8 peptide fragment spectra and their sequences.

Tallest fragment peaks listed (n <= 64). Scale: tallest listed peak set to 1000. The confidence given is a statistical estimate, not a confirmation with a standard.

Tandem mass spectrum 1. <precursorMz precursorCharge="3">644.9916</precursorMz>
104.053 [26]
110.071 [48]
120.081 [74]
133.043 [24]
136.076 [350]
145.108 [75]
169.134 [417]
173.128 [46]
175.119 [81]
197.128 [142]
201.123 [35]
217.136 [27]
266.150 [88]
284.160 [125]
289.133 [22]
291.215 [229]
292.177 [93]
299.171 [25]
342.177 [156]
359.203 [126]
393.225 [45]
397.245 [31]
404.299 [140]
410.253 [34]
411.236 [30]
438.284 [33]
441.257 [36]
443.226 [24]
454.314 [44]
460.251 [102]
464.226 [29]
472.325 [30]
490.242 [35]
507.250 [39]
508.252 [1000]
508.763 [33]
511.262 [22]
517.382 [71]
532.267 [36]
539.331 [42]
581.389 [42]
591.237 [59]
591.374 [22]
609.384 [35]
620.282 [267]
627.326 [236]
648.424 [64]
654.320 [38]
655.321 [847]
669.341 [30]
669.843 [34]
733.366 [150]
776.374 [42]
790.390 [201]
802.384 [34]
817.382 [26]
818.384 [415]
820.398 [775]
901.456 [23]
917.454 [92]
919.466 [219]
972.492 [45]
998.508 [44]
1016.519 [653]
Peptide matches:
1. [iTRAQ4plex]-FTDFYVPVSLC[Carbamidomethyl]TPSR - near certain
PTMs: an iTRAQ 4-plex tag on the N-terminus and carbamidomethylation on C11
Precursor error: -2.2 ppm
Intensity explained: 83%
Labelled peaks:
104.053 [26] none
110.071 [48] none
120.081 [74] immonium F
133.043 [24] immonium C(cam)
136.076 [350] immonium Y
145.108 [75] whole tag
169.134 [417] internal VP-CO
173.128 [46] internal SL-CO
175.119 [81] y1
197.128 [142] internal VP
201.123 [35] internal SL
217.136 [27] none
266.150 [88] internal PVS-H2O
284.160 [125] internal PVS
289.133 [22] none
291.215 [229] none
292.177 [93] b1
299.171 [25] none
342.177 [156] y3-NH3
359.203 [126] y3
393.225 [45] b2
397.245 [31] internal PVSL
404.299 [140] none
410.253 [34] none
411.236 [30] none
438.284 [33] none
441.257 [36] none
443.226 [24] y4-NH3
454.314 [44] none
460.251 [102] y4
464.226 [29] none
472.325 [30] none
490.242 [35] b3-H2O
507.250 [39] none
508.252 [1000] b3
508.763 [33] y9++
511.262 [22] none
517.382 [71] none
532.267 [36] none
539.331 [42] none
581.389 [42] none
591.237 [59] none
591.374 [22] none
609.384 [35] none
620.282 [267] y5
627.326 [236] a4
648.424 [64] none
654.320 [38] none
655.321 [847] b4
669.341 [30] none
669.843 [34] none
733.366 [150] y6
776.374 [42] none
790.390 [201] a5
802.384 [34] y7-H2O
817.382 [26] none
818.384 [415] b5
820.398 [775] y7
901.456 [23] y8-H2O
917.454 [92] b6
919.466 [219] y8
972.492 [45] none
998.508 [44] y9-H2O
1016.519 [653] y9

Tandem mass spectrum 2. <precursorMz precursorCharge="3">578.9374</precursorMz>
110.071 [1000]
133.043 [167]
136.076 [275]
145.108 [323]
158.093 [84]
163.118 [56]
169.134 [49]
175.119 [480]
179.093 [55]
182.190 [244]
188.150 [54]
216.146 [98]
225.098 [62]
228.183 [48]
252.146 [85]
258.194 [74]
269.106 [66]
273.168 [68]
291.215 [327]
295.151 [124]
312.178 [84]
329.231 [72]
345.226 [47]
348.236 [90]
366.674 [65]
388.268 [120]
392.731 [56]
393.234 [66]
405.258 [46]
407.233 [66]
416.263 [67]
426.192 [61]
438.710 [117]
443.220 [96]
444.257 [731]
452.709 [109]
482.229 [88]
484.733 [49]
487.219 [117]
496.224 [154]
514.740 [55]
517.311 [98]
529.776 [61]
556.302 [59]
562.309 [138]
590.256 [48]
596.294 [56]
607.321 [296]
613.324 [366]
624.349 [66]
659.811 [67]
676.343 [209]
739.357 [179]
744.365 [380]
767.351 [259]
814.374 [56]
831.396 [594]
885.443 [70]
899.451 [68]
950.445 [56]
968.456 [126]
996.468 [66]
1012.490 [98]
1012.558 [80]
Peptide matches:
1. [iTRAQ4plex]-ALDYC[Carbamidomethyl]HSMGIMHR - near certain
PTMs: an iTRAQ 4-plex tag on the N-terminus and carbamidomethylation on C5
Precursor error: -1.0 ppm
Intensity explained: 70%
Labelled peaks:
110.071 [1000] immonium H
133.043 [167] immonium C(cam)
136.076 [275] immonium Y
145.108 [323] whole tag
158.093 [84] y1-NH3
163.118 [56] none
169.134 [49] none
175.119 [480] y1
179.093 [55] none
182.190 [244] none
188.150 [54] a1
216.146 [98] b1
225.098 [62] internal HS
228.183 [48] none
252.146 [85] none
258.194 [74] none
269.106 [66] internal MH
273.168 [68] none
291.215 [327] none
295.151 [124] y2-NH3
312.178 [84] y2
329.231 [72] b2
345.226 [47] none
348.236 [90] none
366.674 [65] none
388.268 [120] none
392.731 [56] none
393.234 [66] none
405.258 [46] none
407.233 [66] none
416.263 [67] a3
426.192 [61] y3-NH3
438.710 [117] none
443.220 [96] y3
444.257 [731] b3
452.709 [109] b6++
482.229 [88] none
484.733 [49] y8++
487.219 [117] b7-H2O++
496.224 [154] b7++
514.740 [55] none
517.311 [98] none
529.776 [61] none
556.302 [59] y4
562.309 [138] none
590.256 [48] b9++
596.294 [56] y5-NH3
607.321 [296] b4
613.324 [366] y5
624.349 [66] none
659.811 [67] none
676.343 [209] none
739.357 [179] a5
744.365 [380] y6
767.351 [259] b5
814.374 [56] y7-NH3
831.396 [594] y7
885.443 [70] none
899.451 [68] none
950.445 [56] y8-H2O
968.456 [126] y8
996.468 [66] none
1012.490 [98] none
1012.558 [80] none

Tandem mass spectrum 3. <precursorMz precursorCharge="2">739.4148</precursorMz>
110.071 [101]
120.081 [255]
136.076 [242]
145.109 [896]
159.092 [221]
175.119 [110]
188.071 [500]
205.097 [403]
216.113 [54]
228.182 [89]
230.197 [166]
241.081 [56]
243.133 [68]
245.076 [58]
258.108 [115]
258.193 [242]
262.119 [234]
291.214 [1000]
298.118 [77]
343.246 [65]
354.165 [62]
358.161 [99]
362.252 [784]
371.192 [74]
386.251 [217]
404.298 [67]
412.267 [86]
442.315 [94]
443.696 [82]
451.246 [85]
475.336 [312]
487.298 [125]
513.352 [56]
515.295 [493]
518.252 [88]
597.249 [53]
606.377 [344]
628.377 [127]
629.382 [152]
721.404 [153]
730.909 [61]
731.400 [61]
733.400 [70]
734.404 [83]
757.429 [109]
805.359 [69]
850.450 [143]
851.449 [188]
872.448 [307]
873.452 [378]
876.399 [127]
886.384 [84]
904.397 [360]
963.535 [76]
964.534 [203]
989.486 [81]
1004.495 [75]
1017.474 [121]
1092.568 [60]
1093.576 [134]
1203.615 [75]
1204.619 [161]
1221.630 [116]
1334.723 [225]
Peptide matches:
1. [iTRAQ4plex]-IQELEDMLAK[iTRAQ4plex] - near certain
PTMs: an iTRAQ 4-plex tag on the N-terminus and an iTRAQ 4-plex tag on K10
Precursor error: +3.3 ppm
Intensity explained: 51%
Labelled peaks:
110.071 [101] none
120.081 [255] none
136.076 [242] none
145.109 [896] whole tag
159.092 [221] none
175.119 [110] none
188.071 [500] none
205.097 [403] none
216.113 [54] none
228.182 [89] none
230.197 [166] a1
241.081 [56] none
243.133 [68] internal EL
245.076 [58] internal ED
258.108 [115] internal QE
258.193 [242] b1
262.119 [234] none
291.214 [1000] y1
298.118 [77] none
343.246 [65] none
354.165 [62] none
358.161 [99] internal LED
362.252 [784] y2
371.192 [74] internal QEL
386.251 [217] b2
404.298 [67] none
412.267 [86] none
442.315 [94] none
443.696 [82] none
451.246 [85] none
475.336 [312] y3
487.298 [125] a3
513.352 [56] none
515.295 [493] b3
518.252 [88] none
597.249 [53] none
606.377 [344] y4
628.377 [127] b4
629.382 [152] none
721.404 [153] y5
730.909 [61] precursor-NH3++
731.400 [61] none
733.400 [70] none
734.404 [83] none
757.429 [109] b5
805.359 [69] none
850.450 [143] y6
851.449 [188] none
872.448 [307] b6
873.452 [378] none
876.399 [127] none
886.384 [84] none
904.397 [360] none
963.535 [76] y7
964.534 [203] none
989.486 [81] none
1004.495 [75] none
1017.474 [121] none
1092.568 [60] y8
1093.576 [134] none
1203.615 [75] y9-NH3
1204.619 [161] none
1221.630 [116] none
1334.723 [225] none

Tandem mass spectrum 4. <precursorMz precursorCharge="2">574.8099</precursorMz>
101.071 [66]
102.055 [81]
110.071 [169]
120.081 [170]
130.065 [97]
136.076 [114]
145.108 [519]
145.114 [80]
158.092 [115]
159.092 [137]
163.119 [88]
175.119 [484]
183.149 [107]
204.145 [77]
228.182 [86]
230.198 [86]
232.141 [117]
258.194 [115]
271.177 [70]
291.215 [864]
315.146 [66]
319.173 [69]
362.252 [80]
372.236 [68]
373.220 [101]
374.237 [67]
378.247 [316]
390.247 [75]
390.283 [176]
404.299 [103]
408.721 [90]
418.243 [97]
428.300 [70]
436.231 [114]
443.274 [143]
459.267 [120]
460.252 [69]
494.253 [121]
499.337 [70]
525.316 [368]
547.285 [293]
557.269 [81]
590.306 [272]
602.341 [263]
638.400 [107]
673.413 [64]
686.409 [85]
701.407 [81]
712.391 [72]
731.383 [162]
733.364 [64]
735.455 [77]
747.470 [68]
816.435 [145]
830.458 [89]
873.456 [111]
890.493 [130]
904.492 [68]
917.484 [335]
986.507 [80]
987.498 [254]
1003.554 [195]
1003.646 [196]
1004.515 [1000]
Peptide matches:
1. [iTRAQ4plex]-SSVEWQIR - near certain
PTMs: an iTRAQ 4-plex tag on the N-terminus
Precursor error: -4.8 ppm
Intensity explained: 31%
Labelled peaks:
101.071 [66] immonium Q
102.055 [81] immonium E
110.071 [169] none
120.081 [170] none
130.065 [97] none
136.076 [114] none
145.108 [519] whole tag
145.114 [80] none
158.092 [115] y1-NH3
159.092 [137] immonium W
163.119 [88] none
175.119 [484] y1
183.149 [107] none
204.145 [77] a1
228.182 [86] none
230.198 [86] none
232.141 [117] b1
258.194 [115] none
271.177 [70] y2-NH3
291.215 [864] none
315.146 [66] none
319.173 [69] b2
362.252 [80] none
372.236 [68] none
373.220 [101] none
374.237 [67] none
378.247 [316] none
390.247 [75] a3
390.283 [176] none
404.299 [103] none
408.721 [90] none
418.243 [97] b3
428.300 [70] none
436.231 [114] none
443.274 [143] none
459.267 [120] none
460.252 [69] none
494.253 [121] none
499.337 [70] none
525.316 [368] none
547.285 [293] b4
557.269 [81] internal EWQI
590.306 [272] none
602.341 [263] y4
638.400 [107] none
673.413 [64] none
686.409 [85] none
701.407 [81] none
712.391 [72] none
731.383 [162] y5
733.364 [64] b5
735.455 [77] none
747.470 [68] none
816.435 [145] none
830.458 [89] y6
873.456 [111] none
890.493 [130] none
904.492 [68] none
917.484 [335] y7
986.507 [80] none
987.498 [254] none
1003.554 [195] none
1003.646 [196] none
1004.515 [1000] none

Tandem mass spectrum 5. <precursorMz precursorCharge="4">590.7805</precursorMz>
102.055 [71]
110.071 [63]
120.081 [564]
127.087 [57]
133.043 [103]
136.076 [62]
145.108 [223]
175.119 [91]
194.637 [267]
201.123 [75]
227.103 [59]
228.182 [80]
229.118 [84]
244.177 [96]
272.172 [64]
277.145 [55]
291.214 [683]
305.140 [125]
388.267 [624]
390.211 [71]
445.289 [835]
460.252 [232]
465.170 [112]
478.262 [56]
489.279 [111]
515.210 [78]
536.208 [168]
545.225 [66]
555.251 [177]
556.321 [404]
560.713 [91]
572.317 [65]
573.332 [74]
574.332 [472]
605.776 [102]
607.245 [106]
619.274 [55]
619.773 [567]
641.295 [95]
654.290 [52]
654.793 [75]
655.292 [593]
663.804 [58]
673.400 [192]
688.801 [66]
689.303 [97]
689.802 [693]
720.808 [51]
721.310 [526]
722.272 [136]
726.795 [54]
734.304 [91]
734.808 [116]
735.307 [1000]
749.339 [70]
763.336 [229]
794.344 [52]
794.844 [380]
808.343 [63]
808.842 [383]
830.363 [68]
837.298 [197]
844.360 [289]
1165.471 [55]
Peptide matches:
1. [iTRAQ4plex]-C[Carbamidomethyl]C[Carbamidomethyl]AADDK[iTRAQ4plex]EAC[Carbamidomethyl]FAVEGPK[iTRAQ4plex] - near certain
PTMs: an iTRAQ 4-plex tag on the N-terminus, carbamidomethylation on C1, carbamidomethylation on C2, an iTRAQ 4-plex tag on K7, carbamidomethylation on C10 and an iTRAQ 4-plex tag on K17
Precursor error: -1.8 ppm
Intensity explained: 66%
Labelled peaks:
102.055 [71] immonium E
110.071 [63] none
120.081 [564] immonium F
127.087 [57] none
133.043 [103] immonium C(cam)
136.076 [62] none
145.108 [223] whole tag
175.119 [91] none
194.637 [267] y2++
201.123 [75] internal VE-CO
227.103 [59] none
228.182 [80] none
229.118 [84] internal VE
244.177 [96] none
272.172 [64] none
277.145 [55] a1
291.214 [683] y1
305.140 [125] b1
388.267 [624] y2
390.211 [71] none
445.289 [835] y3
460.252 [232] none
465.170 [112] b2
478.262 [56] none
489.279 [111] none
515.210 [78] none
536.208 [168] b3
545.225 [66] none
555.251 [177] b7++
556.321 [404] y4-H2O
560.713 [91] none
572.317 [65] none
573.332 [74] none
574.332 [472] y4
605.776 [102] none
607.245 [106] b4
619.274 [55] none
619.773 [567] b8++
641.295 [95] none
654.290 [52] none
654.793 [75] none
655.292 [593] b9++
663.804 [58] none
673.400 [192] y5
688.801 [66] none
689.303 [97] none
689.802 [693] none
720.808 [51] none
721.310 [526] none
722.272 [136] b5
726.795 [54] b10-NH3++
734.304 [91] none
734.808 [116] none
735.307 [1000] b10++
749.339 [70] none
763.336 [229] none
794.344 [52] none
794.844 [380] none
808.343 [63] none
808.842 [383] b11++
830.363 [68] none
837.298 [197] b6
844.360 [289] b12++
1165.471 [55] none

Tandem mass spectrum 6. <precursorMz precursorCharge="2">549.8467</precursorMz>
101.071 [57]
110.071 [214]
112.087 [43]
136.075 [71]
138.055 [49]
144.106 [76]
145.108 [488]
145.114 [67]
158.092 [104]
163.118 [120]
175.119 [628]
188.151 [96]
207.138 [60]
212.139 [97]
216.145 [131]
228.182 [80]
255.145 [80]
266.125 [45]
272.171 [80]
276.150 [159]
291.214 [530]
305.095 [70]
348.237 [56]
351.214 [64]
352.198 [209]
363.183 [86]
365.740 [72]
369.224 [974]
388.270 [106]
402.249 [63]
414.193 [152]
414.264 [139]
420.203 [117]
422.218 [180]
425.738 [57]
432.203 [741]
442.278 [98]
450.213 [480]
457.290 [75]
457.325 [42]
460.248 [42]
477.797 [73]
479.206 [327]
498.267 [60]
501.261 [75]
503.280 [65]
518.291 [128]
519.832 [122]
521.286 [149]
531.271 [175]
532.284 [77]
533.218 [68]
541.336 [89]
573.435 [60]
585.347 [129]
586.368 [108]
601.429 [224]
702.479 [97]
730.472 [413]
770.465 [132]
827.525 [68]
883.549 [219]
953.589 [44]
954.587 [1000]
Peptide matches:
1. [iTRAQ4plex]-ALK[iTRAQ4plex]EPPR - near certain
PTMs: an iTRAQ 4-plex tag on the N-terminus and an iTRAQ 4-plex tag on K3
Precursor error: -1.1 ppm
Intensity explained: 42%
Labelled peaks:
101.071 [57] none
110.071 [214] none
112.087 [43] immonium R-NH3
136.075 [71] none
138.055 [49] none
144.106 [76] none
145.108 [488] whole tag
145.114 [67] none
158.092 [104] y1-NH3
163.118 [120] none
175.119 [628] y1
188.151 [96] a1
207.138 [60] none
212.139 [97] none
216.145 [131] b1
228.182 [80] none
255.145 [80] y2-NH3
266.125 [45] none
272.171 [80] y2
276.150 [159] none
291.214 [530] none
305.095 [70] none
348.237 [56] none
351.214 [64] y3-H2O
352.198 [209] y3-NH3
363.183 [86] none
365.740 [72] b4++
369.224 [974] y3
388.270 [106] none
402.249 [63] none
414.193 [152] none
414.264 [139] b5++
420.203 [117] none
422.218 [180] none
425.738 [57] none
432.203 [741] none
442.278 [98] y6++
450.213 [480] none
457.290 [75] none
457.325 [42] none
460.248 [42] none
477.797 [73] none
479.206 [327] none
498.267 [60] y4
501.261 [75] none
503.280 [65] none
518.291 [128] none
519.832 [122] none
521.286 [149] none
531.271 [175] none
532.284 [77] none
533.218 [68] none
541.336 [89] precursor-NH3++
573.435 [60] a3
585.347 [129] none
586.368 [108] none
601.429 [224] b3
702.479 [97] a4
730.472 [413] b4
770.465 [132] y5
827.525 [68] b5
883.549 [219] y6
953.589 [44] none
954.587 [1000] none

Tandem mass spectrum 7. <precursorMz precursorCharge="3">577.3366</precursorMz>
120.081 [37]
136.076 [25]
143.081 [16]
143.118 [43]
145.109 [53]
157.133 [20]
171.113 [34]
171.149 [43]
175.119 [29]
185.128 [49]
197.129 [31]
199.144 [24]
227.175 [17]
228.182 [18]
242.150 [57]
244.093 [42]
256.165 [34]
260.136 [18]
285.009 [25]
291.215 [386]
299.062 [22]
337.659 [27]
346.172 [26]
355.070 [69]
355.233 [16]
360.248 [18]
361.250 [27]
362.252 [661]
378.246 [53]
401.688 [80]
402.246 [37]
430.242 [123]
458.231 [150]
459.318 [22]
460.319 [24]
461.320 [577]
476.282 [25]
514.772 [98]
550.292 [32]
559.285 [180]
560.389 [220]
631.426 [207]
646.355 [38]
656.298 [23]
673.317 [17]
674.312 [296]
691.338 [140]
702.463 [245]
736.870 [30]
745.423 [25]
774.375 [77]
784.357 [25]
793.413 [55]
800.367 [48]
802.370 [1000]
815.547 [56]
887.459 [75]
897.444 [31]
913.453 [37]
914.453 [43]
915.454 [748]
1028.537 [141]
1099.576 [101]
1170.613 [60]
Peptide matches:
1. [iTRAQ4plex]-DGLEDQLLAAVVAK[iTRAQ4plex] - near certain
PTMs: an iTRAQ 4-plex tag on the N-terminus and an iTRAQ 4-plex tag on K14
Precursor error: +0.8 ppm
Intensity explained: 82%
Labelled peaks:
120.081 [37] none
136.076 [25] none
143.081 [16] internal AA
143.118 [43] internal GL-CO
145.109 [53] whole tag
157.133 [20] internal LA-CO
171.113 [34] internal GL
171.149 [43] internal VV-CO
175.119 [29] none
185.128 [49] internal LA
197.129 [31] none
199.144 [24] internal VV
227.175 [17] internal LL
228.182 [18] none
242.150 [57] internal QL
244.093 [42] internal DQ
256.165 [34] internal LAA
260.136 [18] b1
285.009 [25] none
291.215 [386] y1
299.062 [22] none
337.659 [27] none
346.172 [26] none
355.070 [69] none
355.233 [16] internal QLL
360.248 [18] none
361.250 [27] none
362.252 [661] y2
378.246 [53] none
401.688 [80] none
402.246 [37] a3
430.242 [123] b3
458.231 [150] none
459.318 [22] none
460.319 [24] none
461.320 [577] y3
476.282 [25] none
514.772 [98] none
550.292 [32] none
559.285 [180] b4
560.389 [220] y4
631.426 [207] y5
646.355 [38] none
656.298 [23] b5-H2O
673.317 [17] none
674.312 [296] b5
691.338 [140] none
702.463 [245] y6
736.870 [30] none
745.423 [25] none
774.375 [77] a6
784.357 [25] b6-H2O
793.413 [55] none
800.367 [48] none
802.370 [1000] b6
815.547 [56] y7
887.459 [75] a7
897.444 [31] b7-H2O
913.453 [37] none
914.453 [43] none
915.454 [748] b7
1028.537 [141] b8
1099.576 [101] b9
1170.613 [60] b10

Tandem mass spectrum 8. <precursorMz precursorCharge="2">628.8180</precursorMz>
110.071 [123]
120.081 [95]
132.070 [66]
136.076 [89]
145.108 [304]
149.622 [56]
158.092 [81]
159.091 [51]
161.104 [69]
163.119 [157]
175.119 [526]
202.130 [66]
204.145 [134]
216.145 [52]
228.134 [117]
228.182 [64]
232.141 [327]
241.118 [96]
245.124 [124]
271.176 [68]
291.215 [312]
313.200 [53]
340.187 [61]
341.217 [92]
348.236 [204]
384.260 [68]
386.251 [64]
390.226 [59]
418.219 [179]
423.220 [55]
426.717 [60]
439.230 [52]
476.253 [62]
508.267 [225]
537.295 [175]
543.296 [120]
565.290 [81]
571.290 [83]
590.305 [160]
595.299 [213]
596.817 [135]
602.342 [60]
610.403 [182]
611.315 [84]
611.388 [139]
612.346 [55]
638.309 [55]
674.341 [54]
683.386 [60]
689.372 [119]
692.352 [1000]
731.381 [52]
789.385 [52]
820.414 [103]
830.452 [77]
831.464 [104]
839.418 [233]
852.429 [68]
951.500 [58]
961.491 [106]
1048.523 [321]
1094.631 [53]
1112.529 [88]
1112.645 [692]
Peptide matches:
1. [iTRAQ4plex]-SWFPSC[Carbamidomethyl]GK[iTRAQ4plex] - near certain
PTMs: an iTRAQ 4-plex tag on the N-terminus, carbamidomethylation on C6 and an iTRAQ 4-plex tag on K8
Precursor error: -3.9 ppm
Intensity explained: 41%
Labelled peaks:
110.071 [123] none
120.081 [95] immonium F
132.070 [66] none
136.076 [89] none
145.108 [304] whole tag
149.622 [56] none
158.092 [81] none
159.091 [51] immonium W
161.104 [69] none
163.119 [157] none
175.119 [526] none
202.130 [66] none
204.145 [134] a1
216.145 [52] none
228.134 [117] none
228.182 [64] none
232.141 [327] b1
241.118 [96] none
245.124 [124] none
271.176 [68] none
291.215 [312] y1
313.200 [53] none
340.187 [61] none
341.217 [92] none
348.236 [204] y2
384.260 [68] none
386.251 [64] none
390.226 [59] a2
418.219 [179] b2
423.220 [55] none
426.717 [60] none
439.230 [52] none
476.253 [62] none
508.267 [225] y3
537.295 [175] a3
543.296 [120] none
565.290 [81] b3
571.290 [83] none
590.305 [160] none
595.299 [213] y4
596.817 [135] none
602.342 [60] none
610.403 [182] none
611.315 [84] none
611.388 [139] none
612.346 [55] none
638.309 [55] none
674.341 [54] y5-H2O
683.386 [60] none
689.372 [119] none
692.352 [1000] y5
731.381 [52] none
789.385 [52] none
820.414 [103] none
830.452 [77] none
831.464 [104] none
839.418 [233] y6
852.429 [68] none
951.500 [58] none
961.491 [106] none
1048.523 [321] none
1094.631 [53] none
1112.529 [88] none
1112.645 [692] none

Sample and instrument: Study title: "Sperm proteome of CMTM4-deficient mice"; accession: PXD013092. Source organism: Mus musculus. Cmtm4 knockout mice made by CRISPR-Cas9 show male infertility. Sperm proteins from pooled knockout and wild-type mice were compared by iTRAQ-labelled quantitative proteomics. Sample details: material: sperm; itraq mix: Cmtm4 knockout and wild type. The protease used was trypsin. The spectra were recorded on Q Exactive.